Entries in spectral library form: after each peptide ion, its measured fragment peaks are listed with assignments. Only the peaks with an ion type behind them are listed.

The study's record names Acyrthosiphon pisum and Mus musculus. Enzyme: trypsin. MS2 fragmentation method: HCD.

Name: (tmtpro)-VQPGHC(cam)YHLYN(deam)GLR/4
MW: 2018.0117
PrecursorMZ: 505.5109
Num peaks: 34
110.071 100 H immonium
136.076 15 Y immonium
158.092 7 y1-NH3
175.119 23 y1
195.088 9 int(GH)
292.141 5 int(PGH)
298.097 4 int(HC(cam))
305.215 22 tag ion
345.225 44 y3
355.118 4 int(GHC(cam))
376.288 15 a1
404.283 59 b1
412.241 6 b5++
437.232 5 y7++
460.252 17 y4
461.161 6 int(HC(cam)Y)
483.743 4 b6-NH3++
492.256 8 b6++
532.342 25 b2
573.788 5 b7++
598.780 6 y9++
623.315 44 y5
642.317 4 b8++
667.309 12 y10++
669.390 4 b4-NH3
686.416 7 b4
695.820 7 y11++
736.399 27 y6
744.346 11 y12++
752.292 5 int(PGHC(cam)YH)
799.863 5 y13-NH3++
873.458 19 y7
1036.522 18 y8
1196.553 19 y9
Estimated confidence: confident

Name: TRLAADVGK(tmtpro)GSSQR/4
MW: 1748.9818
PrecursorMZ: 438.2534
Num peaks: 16
112.087 8 R-NH3 immonium
158.092 6 y1-NH3
175.119 51 y1
241.129 7 b2-NH3
286.151 9 y2-NH3
303.178 8 y2
305.214 38 tag ion
390.210 9 y3
442.276 12 b4
477.242 7 y4
483.786 14 y6++
512.297 49 y7++
513.314 14 b5
534.263 27 y5
561.830 7 y8++
628.341 100 b6
Estimated confidence: confident